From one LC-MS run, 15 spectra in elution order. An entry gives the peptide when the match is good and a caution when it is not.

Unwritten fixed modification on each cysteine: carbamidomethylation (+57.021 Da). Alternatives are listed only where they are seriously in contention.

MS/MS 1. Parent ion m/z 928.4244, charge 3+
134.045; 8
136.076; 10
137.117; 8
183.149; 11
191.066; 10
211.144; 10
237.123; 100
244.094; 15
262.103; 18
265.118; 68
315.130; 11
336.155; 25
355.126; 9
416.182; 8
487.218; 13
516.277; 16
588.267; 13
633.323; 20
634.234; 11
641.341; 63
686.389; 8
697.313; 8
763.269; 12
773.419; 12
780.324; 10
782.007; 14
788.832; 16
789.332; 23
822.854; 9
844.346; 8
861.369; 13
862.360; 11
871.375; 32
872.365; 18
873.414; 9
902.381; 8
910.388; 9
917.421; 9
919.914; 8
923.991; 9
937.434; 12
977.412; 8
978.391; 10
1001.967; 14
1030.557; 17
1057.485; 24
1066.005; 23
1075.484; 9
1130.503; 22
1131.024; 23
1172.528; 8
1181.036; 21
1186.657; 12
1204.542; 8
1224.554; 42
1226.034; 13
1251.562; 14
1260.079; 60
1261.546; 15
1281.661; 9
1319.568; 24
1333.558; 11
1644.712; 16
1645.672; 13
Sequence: TYASTEQEQDAEEN[Deamidated]GVTGVSGPGKEAK [fairly high]
Error: +3.5 ppm | Share of listed intensity explained: 48% | Bonds covered: 12 of 26
Fragment annotation: immonium Y 136.076; a2 237.123; int(QD) 244.094; b2 265.118; int(QDA) 315.130; b3 336.155; y7 686.389; y8 773.419; y18++ 873.414; b8 910.388; y19++ 937.434; y20++ 1001.967; y11 1030.557; y21-NH3++ 1057.485; y21++ 1066.005; y22++ 1130.503; y23-NH3++ 1172.528; y23++ 1181.036; y13 1186.657; y24++ 1224.554; y25-NH3++ 1251.562; y25++ 1260.079

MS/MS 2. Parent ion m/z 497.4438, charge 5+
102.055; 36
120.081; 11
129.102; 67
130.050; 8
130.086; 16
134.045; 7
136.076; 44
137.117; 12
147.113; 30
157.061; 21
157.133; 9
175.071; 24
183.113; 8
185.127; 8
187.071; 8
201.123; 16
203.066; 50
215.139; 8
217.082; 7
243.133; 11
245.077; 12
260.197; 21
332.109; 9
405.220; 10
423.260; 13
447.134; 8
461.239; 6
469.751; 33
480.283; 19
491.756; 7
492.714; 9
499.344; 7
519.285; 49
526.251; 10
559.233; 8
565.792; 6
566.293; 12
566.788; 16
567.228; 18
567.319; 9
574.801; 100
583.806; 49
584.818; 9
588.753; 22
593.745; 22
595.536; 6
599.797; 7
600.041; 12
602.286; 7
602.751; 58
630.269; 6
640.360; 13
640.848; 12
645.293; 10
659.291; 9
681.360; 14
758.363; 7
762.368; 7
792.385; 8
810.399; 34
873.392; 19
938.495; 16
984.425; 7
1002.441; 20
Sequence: SDEDKDKEGEALEVKENSGYLK [high]
Error: +4.6 ppm | Share of listed intensity explained: 71% | Bonds covered: 15 of 21
Fragment annotation: immonium E 102.055; y1-H2O 129.102; y1-NH3 130.086; immonium Y 136.076; y1 147.113; int(AL-CO) 157.133; a2 175.071; int(AL) 185.127; int(EG) 187.071; b2 203.066; int(LE-CO) 215.139; int(DE-CO) 217.082; int(LE) 243.133; int(DE) 245.077; y2 260.197; b3 332.109; y3 423.260; b4 447.134; y8-NH3++ 461.239; y8++ 469.751; y4 480.283; y9++ 519.285; b10++ 567.228; y5 567.319; y10-H2O++ 574.801; y10++ 583.806; b11-H2O++ 593.745; b11++ 602.751; b12++ 659.291; y6 681.360; y7-H2O 792.385; y7 810.399; y8 938.495

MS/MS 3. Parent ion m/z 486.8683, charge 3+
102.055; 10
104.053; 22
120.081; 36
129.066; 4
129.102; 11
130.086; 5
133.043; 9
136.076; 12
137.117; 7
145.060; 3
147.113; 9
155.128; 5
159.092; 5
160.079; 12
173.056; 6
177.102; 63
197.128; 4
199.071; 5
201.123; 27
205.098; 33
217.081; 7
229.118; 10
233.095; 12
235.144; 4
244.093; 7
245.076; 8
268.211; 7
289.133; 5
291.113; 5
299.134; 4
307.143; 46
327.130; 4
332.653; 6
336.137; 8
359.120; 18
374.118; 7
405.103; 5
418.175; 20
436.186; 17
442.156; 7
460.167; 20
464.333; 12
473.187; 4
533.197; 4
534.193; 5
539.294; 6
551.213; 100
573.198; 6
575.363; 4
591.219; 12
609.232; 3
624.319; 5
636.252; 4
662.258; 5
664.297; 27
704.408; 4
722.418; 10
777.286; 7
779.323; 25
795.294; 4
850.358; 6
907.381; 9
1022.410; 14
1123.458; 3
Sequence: GFMTN[Deamidated]GADIDECK [high]
Error: +1.9 ppm | Share of listed intensity explained: 80% | Bonds covered: 11 of 12
Fragment annotation: immonium E 102.055; immonium M 104.053; immonium F 120.081; int(GA) 129.066; y1-H2O 129.102; y1-NH3 130.086; immonium C(cam) 133.043; int(N[Deamidated]G-CO) 145.060; y1 147.113; int(N[Deamidated]G) 173.056; a2 177.102; int(TN[Deamidated]-H2O) 199.071; int(DI-CO) 201.123; b2 205.098; int(TN[Deamidated]) 217.081; int(DI) 229.118; int(MT) 233.095; int(N[Deamidated]GA) 244.093; int(DE) 245.076; y2-H2O 289.133; y2 307.143; y5++ 332.653; b3 336.137; int(N[Deamidated]GAD) 359.120; y3-H2O 418.175; y3 436.186; int(DIDE) 473.187; y4-H2O 533.197; y4 551.213; b6-H2O 591.219; b6 609.232; b7-H2O 662.258; y5 664.297; b8-H2O 777.286; y6 779.323; b8 795.294; y7 850.358; y8 907.381; y9 1022.410; y10 1123.458

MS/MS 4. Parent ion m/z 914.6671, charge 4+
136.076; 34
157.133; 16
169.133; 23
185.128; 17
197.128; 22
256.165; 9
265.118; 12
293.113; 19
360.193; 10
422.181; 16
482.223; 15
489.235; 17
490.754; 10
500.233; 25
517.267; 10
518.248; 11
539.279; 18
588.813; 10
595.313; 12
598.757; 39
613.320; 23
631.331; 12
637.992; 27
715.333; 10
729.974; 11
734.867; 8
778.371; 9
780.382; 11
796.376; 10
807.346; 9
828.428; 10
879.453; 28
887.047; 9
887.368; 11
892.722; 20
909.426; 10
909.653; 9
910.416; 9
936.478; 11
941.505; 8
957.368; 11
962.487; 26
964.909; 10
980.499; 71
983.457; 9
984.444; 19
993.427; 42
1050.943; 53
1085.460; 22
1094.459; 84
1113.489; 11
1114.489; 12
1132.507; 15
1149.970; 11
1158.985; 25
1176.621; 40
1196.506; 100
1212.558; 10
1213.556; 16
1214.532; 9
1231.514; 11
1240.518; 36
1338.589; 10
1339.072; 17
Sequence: AIALCHNVTPVYESN[Deamidated]GVTDQAEAEKQYEDSCR [high]
Error: +5.2 ppm | Share of listed intensity explained: 73% | Bonds covered: 16 of 31
Fragment annotation: immonium Y 136.076; a2 157.133; int(PV-CO) 169.133; b2 185.128; int(PV) 197.128; b3 256.165; int(YE-CO) 265.118; int(YE) 293.113; int(PVY) 360.193; y3 422.181; int(PVYE) 489.235; b9++ 490.754; b10++ 539.279; b11++ 588.813; y9-H2O++ 598.757; y19+++ 729.974; b13++ 734.867; b7 780.382; y13++ 807.346; b8 879.453; y23+++ 892.722; prec-NH3++++ 910.416; y7 957.368; b9-H2O 962.487; y16++ 964.909; b9 980.499; y17++ 993.427; y18++ 1050.943; y8 1085.460; y19++ 1094.459; y20-H2O++ 1149.970; y20++ 1158.985; b11 1176.621; y9-H2O 1196.506; b23-H2O++ 1212.558; y21-H2O++ 1231.514; y21++ 1240.518

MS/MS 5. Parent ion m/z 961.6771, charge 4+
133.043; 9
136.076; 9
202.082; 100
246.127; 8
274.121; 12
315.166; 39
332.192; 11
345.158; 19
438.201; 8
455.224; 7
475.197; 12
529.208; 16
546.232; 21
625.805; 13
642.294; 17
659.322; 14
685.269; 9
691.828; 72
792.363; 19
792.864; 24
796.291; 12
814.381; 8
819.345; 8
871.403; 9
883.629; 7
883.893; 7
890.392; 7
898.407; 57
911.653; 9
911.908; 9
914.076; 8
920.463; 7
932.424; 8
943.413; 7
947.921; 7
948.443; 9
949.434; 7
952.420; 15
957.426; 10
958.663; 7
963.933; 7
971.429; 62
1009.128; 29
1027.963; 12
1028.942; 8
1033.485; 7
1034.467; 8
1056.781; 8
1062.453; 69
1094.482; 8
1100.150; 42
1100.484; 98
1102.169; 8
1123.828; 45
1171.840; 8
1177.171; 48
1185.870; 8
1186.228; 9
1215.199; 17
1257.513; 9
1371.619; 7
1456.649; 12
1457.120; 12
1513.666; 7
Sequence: SNLCALCIGDEQGENKCVPNSN[Deamidated]ERYYGYTGAFR [medium] / SNLCALCIGDEQGENKCVPN[Deamidated]SNERYYGYTGAFR [very low]
Localization is not certain.
Fragment annotation for the leading candidate: immonium C(cam) 133.043; immonium Y 136.076; b2 202.082; int(LC-CO) 246.127; int(LC) 274.121; b3 315.166; int(LCA) 345.158; b4 475.197; b5-NH3 529.208; b5 546.232; b6-NH3 642.294; b6 659.322; y11++ 691.828; y13++ 792.864; b7 819.345; y15++ 898.407; y23+++ 914.076; b8 932.424; y16++ 947.921; y24+++ 952.420; prec-NH3++++ 957.426; y25+++ 971.429; y26+++ 1009.128; y17++ 1027.963; y27+++ 1062.453; y28+++ 1100.150; y28+++ 13C 1100.484; y29+++ 1123.828; y30+++ 1177.171; y25++ 1456.649

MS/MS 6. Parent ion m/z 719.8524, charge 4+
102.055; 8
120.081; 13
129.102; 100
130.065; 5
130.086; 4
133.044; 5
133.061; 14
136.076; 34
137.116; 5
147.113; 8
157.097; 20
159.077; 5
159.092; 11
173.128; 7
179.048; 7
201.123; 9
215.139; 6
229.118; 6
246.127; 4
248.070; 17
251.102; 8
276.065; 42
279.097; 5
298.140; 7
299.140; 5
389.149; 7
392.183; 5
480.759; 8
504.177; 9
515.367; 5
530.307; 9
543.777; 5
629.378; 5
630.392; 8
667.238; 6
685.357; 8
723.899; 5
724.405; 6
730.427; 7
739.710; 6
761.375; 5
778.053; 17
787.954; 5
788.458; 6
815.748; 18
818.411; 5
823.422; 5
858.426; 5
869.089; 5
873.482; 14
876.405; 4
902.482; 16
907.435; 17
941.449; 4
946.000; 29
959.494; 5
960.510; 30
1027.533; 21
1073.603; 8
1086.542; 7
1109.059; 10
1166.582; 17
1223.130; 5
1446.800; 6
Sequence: GVN[Deamidated]CIDYYSGGDKPYLISGADDRLVK [fairly high] / GVNCIDYYSGGDKPYLISGADDRLVK via the M+1 peak [very low]
Deamidation and a 13C precursor both add about 1 Da.
Error: +3.7 ppm | Share of listed intensity explained: 77% | Bonds covered: 16 of 25
Fragment annotation for the leading candidate: a2 129.102; y1-NH3 130.086; immonium C(cam) 133.044; immonium Y 136.076; y1 147.113; b2 157.097; int(IS-CO) 173.128; int(IS) 201.123; int(ID) 229.118; int(N[Deamidated]C-CO) 248.070; int(YS) 251.102; int(N[Deamidated]C) 276.065; int(DY) 279.097; int(N[Deamidated]CI) 389.149; int(IDY) 392.183; y9++ 480.759; int(N[Deamidated]CID) 504.177; y4 515.367; y5 630.392; y19+++ 685.357; y13++ 723.899; y13++ 13C 724.405; y20+++ 739.710; y21+++ 778.053; y14++ 787.954; y14++ 13C 788.458; y22+++ 815.748; y23+++ 869.089; y8 873.482; y17++ 902.482; y24+++ 907.435; y18++ 946.000; y9 960.510; y19++ 1027.533; y10 1073.603; y20++ 1109.059; y21++ 1166.582; y22++ 1223.130; y13 1446.800

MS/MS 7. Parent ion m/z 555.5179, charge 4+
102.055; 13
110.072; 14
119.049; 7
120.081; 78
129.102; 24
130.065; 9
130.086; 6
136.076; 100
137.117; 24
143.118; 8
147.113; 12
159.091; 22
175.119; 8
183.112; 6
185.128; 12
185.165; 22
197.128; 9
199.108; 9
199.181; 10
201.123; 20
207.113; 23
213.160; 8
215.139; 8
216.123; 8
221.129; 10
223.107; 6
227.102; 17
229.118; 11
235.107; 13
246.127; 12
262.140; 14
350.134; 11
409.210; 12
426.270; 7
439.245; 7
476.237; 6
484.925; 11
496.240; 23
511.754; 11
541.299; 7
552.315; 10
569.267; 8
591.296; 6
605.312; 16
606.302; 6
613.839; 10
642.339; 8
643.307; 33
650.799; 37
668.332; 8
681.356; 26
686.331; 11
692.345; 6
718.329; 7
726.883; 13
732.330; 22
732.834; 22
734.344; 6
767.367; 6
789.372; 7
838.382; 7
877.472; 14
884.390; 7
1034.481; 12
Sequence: YADLSHN[Deamidated]RLNDYIFSFDK [low] / YADLSHNRLN[Deamidated]DYIFSFDK [low]
Localization is not certain.
Fragment annotation for the leading candidate: immonium H 110.072; immonium F 120.081; y1-H2O 129.102; y1-NH3 130.086; immonium Y 136.076; y1 147.113; int(LS-H2O) 183.112; int(LS) 201.123; a2 207.113; int(DL) 229.118; b2 235.107; y2 262.140; b3 350.134; y3 409.210; y4 496.240; y5 643.307; b11++ 650.799; b12++ 732.330; b12++ 13C 732.834; y8 1034.481

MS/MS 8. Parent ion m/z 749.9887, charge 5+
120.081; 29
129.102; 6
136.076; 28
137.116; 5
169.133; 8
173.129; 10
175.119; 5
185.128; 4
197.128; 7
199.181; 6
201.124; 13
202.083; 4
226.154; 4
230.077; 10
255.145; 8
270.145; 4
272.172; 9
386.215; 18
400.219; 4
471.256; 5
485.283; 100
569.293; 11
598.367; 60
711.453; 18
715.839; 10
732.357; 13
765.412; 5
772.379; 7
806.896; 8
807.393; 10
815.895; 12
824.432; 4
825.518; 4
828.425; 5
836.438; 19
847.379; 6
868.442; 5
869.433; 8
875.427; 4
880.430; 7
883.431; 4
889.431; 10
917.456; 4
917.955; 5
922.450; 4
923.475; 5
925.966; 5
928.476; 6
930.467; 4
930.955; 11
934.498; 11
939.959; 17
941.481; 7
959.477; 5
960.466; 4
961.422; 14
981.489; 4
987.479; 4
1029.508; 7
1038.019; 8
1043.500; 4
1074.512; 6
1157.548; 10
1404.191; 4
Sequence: LSSLGCHLKDFGDLSFTPVPKDDLYNN[Deamidated]LIVNPR [medium] / LSSLGCHLKDFGDLSFTPVPKDDLYN[Deamidated]NLIVNPR [very low]
Localization is not certain.
Fragment annotation for the leading candidate: immonium F 120.081; immonium Y 136.076; int(PV-CO) 169.133; a2 173.129; y1 175.119; int(PV) 197.128; b2 201.124; int(NN[Deamidated]-CO) 202.083; int(PK) 226.154; int(NN[Deamidated]) 230.077; y2-NH3 255.145; b3-H2O 270.145; y2 272.172; y3 386.215; y4 485.283; int(PKDDL) 569.293; y5 598.367; y6 711.453; b13++ 715.839; int(PKDDLY) 732.357; b14++ 772.379; b15-H2O++ 806.896; b15-NH3++ 807.393; b15++ 815.895; y14++ 836.438; b8 868.442; b16-H2O++ 880.430; b16++ 889.431; y24+++ 917.456; b17-H2O++ 930.955; y16++ 934.498; b17++ 939.959; b19-NH3++ 1029.508; b19++ 1038.019

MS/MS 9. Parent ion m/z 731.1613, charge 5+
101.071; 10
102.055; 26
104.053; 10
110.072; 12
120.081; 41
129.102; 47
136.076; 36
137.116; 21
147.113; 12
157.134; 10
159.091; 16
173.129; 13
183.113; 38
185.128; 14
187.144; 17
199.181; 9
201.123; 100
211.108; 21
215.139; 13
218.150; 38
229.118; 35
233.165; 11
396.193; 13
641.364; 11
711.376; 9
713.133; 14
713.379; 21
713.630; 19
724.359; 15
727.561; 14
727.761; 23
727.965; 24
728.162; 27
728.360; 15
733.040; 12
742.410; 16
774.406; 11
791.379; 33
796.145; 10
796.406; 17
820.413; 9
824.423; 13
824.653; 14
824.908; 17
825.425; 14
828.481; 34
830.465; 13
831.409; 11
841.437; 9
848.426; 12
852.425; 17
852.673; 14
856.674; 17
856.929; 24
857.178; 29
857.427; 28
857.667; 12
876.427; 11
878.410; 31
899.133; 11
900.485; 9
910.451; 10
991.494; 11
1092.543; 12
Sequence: EVENSEDPKFREAVKAASDELSKTISPMVMDAK [fairly high]
Error: -2.9 ppm | Share of listed intensity explained: 44% | Bonds covered: 8 of 32
Fragment annotation: a1 102.055; immonium M 104.053; immonium F 120.081; y1-H2O 129.102; y1 147.113; a2 201.123; b2-H2O 211.108; y2 218.150; b2 229.118; y7++ 396.193; prec-H2O^5 727.561; prec-NH3^5 727.761; prec-NH3^5 13C 727.965; prec-NH3^5 13C2 728.162; prec-NH3^5 13C3 728.360; y7 791.379; y16++ 876.427; y8 878.410; y9 991.494; y10 1092.543

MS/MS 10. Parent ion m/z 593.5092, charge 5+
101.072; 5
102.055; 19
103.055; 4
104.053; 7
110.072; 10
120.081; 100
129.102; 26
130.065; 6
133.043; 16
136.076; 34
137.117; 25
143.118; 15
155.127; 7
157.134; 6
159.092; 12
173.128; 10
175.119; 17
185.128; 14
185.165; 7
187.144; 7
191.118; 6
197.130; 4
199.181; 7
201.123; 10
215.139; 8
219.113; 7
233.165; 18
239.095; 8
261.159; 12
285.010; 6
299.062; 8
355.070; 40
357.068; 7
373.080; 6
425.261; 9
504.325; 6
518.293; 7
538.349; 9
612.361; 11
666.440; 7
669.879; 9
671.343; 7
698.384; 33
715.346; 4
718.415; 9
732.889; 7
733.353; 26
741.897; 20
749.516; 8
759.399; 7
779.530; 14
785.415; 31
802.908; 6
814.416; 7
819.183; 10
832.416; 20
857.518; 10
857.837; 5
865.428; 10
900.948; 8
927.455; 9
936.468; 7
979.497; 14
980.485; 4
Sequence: VKFDDGAVFLAACSSGDTDEVLKLLHR [high]
Error: +8.0 ppm | Share of listed intensity explained: 55% | Bonds covered: 17 of 26
Fragment annotation: immonium E 102.055; immonium H 110.072; immonium F 120.081; immonium C(cam) 133.043; int(LA-CO) 157.134; y1 175.119; int(LA) 185.128; y4-NH3++ 261.159; y3 425.261; y8++ 504.325; y4 538.349; y10++ 612.361; y5 666.440; y11++ 669.879; y12++ 698.384; b7-H2O 715.346; y13-H2O++ 732.889; b7 733.353; y13++ 741.897; y6 779.530; y14++ 785.415; b8-H2O 814.416; b8 832.416; y15++ 865.428; y16++ 900.948; y17-H2O++ 927.455; y17++ 936.468; b9 979.497

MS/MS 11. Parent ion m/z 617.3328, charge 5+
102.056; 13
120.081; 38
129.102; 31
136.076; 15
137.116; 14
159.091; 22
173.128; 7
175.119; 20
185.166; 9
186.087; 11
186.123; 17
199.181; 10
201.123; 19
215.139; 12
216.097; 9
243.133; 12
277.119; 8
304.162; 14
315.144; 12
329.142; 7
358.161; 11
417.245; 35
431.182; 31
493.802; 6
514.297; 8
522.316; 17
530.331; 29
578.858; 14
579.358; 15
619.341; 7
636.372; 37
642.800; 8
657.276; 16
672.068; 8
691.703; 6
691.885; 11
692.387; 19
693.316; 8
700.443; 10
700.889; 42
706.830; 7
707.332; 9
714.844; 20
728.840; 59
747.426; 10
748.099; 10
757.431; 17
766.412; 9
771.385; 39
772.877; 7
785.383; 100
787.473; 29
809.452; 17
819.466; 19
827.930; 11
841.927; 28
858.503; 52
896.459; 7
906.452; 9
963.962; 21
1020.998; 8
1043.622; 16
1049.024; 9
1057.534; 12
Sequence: CRNPEWGLRDTALLEDLGKASGLLLER [high]
Error: +8.0 ppm | Share of listed intensity explained: 69% | Bonds covered: 19 of 26
Fragment annotation: immonium E 102.056; immonium W 159.091; y1 175.119; int(GK) 186.123; int(LE-CO) 215.139; b3++ 216.097; int(LE) 243.133; y2 304.162; b5++ 329.142; int(LED) 358.161; y3 417.245; b3 431.182; y9++ 493.802; y10++ 522.316; y4 530.331; y11++ 578.858; y11++ 13C 579.358; y12++ 636.372; b10++ 642.800; b5 657.276; y13-H2O++ 691.885; y13-NH3++ 692.387; b11++ 693.316; y6 700.443; y13++ 700.889; b12++ 728.840; y21+++ 747.426; y14++ 757.431; b13++ 785.383; y7 787.473; y22+++ 809.452; b14++ 841.927; y8 858.503; b15++ 906.452; b16++ 963.962; y10 1043.622; b18++ 1049.024

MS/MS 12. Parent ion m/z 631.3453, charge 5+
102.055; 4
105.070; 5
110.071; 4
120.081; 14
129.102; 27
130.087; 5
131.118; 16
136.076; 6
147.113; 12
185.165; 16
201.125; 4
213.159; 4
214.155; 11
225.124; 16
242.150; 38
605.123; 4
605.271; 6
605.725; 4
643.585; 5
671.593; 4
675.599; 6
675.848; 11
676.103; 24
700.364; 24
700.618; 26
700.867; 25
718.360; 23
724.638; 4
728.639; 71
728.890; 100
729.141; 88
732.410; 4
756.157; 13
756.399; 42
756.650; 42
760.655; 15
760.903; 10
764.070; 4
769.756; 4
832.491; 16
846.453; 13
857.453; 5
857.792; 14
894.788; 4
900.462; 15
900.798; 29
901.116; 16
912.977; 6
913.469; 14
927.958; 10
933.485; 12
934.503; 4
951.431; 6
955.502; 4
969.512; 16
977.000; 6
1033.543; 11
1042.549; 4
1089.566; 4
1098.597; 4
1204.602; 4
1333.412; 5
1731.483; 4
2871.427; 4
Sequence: IQLVEEELDRAQERLATALQKLEEAEK [fairly high]
Error: +5.6 ppm | Share of listed intensity explained: 25% | Bonds covered: 9 of 26
Fragment annotation: immonium E 102.055; y1-H2O 129.102; y1-NH3 130.087; y1 147.113; a2 214.155; b2-NH3 225.124; b2 242.150; y5 605.271; y6 718.360; y7 846.453; y22+++ 857.453; y22+++ 13C 857.792; y23+++ 900.462; y23+++ 13C 900.798; y24+++ 933.485; b18++ 1033.543

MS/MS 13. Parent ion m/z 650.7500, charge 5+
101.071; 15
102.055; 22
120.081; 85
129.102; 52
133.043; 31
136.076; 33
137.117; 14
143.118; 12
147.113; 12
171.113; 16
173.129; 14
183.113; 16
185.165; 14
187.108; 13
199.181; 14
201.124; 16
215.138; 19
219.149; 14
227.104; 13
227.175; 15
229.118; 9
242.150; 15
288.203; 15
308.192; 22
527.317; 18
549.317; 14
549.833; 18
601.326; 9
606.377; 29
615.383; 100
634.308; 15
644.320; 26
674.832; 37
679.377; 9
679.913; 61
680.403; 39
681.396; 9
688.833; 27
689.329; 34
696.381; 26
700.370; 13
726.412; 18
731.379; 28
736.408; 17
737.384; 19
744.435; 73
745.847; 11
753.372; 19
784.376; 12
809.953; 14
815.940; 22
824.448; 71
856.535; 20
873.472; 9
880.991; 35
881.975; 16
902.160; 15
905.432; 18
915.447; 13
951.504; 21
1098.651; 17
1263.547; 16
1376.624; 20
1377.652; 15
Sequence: IGN[Deamidated]NFMDGLKDGIILCEFINKLQPGSVKK [low] / IGNN[Deamidated]FMDGLKDGIILCEFINKLQPGSVKK [low]
Localization is not certain.
Fragment annotation for the leading candidate: immonium Q 101.071; immonium E 102.055; immonium F 120.081; y1-H2O 129.102; immonium C(cam) 133.043; a2 143.118; y1 147.113; b2 171.113; int(SV) 187.108; int(II-CO) 199.181; int(II) 227.175; int(LQ) 242.150; y6++ 308.192; y10++ 549.833; y11++ 606.377; y6 615.383; y12++ 679.913; b13++ 688.833; b13++ 13C 689.329; y7-NH3 726.412; y13++ 744.435; y14-NH3++ 815.940; y14++ 824.448; y8 856.535; y15++ 880.991; y10 1098.651; b12 1263.547

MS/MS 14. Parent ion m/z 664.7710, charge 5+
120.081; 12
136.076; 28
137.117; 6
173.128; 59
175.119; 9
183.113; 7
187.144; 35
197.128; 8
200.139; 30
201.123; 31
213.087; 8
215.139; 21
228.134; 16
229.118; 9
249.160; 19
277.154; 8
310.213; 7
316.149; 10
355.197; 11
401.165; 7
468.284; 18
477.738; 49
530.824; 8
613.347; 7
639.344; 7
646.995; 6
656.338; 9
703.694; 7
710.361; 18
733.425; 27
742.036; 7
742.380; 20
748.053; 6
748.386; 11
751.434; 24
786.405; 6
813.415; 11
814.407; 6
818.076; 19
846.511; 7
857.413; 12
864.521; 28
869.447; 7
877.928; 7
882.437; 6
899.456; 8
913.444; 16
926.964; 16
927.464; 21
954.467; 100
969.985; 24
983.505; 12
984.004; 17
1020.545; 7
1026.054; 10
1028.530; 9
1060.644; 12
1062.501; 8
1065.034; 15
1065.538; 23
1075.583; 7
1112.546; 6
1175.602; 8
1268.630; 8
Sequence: LPSGLPVSLLTLYLDNNKISNIPDEYFKR [fairly high]
Error: +9.7 ppm | Share of listed intensity explained: 77% | Bonds covered: 15 of 28
Fragment annotation: immonium F 120.081; immonium Y 136.076; int(SL-CO) 173.128; y1 175.119; int(SL-H2O) 183.113; int(LT-CO) 187.144; int(PV) 197.128; int(NI-CO) 200.139; int(SL) 201.123; int(PD) 213.087; int(LT) 215.139; int(NI) 228.134; int(LD) 229.118; int(LY-CO) 249.160; int(LY) 277.154; int(LPV) 310.213; b4 355.197; b5 468.284; y7++ 477.738; y4 613.347; y17+++ 710.361; b8-H2O 733.425; y5 742.380; y18+++ 748.053; y18+++ 13C 748.386; b8 751.434; b9-H2O 846.511; y6 857.413; b9 864.521; y14++ 869.447; y15++ 926.964; y15++ 13C 927.464; y7 954.467; y16++ 983.505; y16++ 13C 984.004; b11-H2O 1060.644; y17++ 1065.034; y17++ 13C 1065.538; y10 1268.630

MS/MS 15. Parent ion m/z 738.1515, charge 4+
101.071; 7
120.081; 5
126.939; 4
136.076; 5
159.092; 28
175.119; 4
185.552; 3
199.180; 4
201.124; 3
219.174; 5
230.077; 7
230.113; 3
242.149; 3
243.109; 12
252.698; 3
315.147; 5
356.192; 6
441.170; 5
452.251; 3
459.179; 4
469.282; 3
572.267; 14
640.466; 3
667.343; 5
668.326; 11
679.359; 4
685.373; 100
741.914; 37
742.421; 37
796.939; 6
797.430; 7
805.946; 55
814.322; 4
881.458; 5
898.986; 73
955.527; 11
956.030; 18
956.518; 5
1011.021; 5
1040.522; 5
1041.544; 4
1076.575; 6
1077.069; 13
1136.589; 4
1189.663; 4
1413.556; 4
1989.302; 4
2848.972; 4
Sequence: DNTQLLINQLWQLPTERVEEAIVAR [fairly high]
Error: +1.7 ppm | Share of listed intensity explained: 85% | Bonds covered: 10 of 24
Fragment annotation: immonium Q 101.071; immonium W 159.092; y1 175.119; b2 230.077; int(TQ) 230.113; int(QL) 242.149; int(NQ) 243.109; int(WQ) 315.147; int(INQ) 356.192; b4-H2O 441.170; b4 459.179; b5 572.267; b6-H2O 667.343; b6-NH3 668.326; y12++ 685.373; y13++ 741.914; y13++ 13C 742.421; y14-H2O++ 796.939; y14-NH3++ 797.430; y14++ 805.946; y15++ 898.986; y16++ 955.527; y16++ 13C 956.030; y18++ 1076.575; y18++ 13C 1077.069; b10-NH3 1136.589; y20++ 1189.663

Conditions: Origin (species): Homo sapiens. Sample conditions: material: prostate tissue, FFPE radical prostatectomy; extract: whole cell protein extract, FASP digest; method: super-SILAC spike-in, SAX fractionation, Q Exactive. Digest: trypsin. Which fragmentation method? HCD.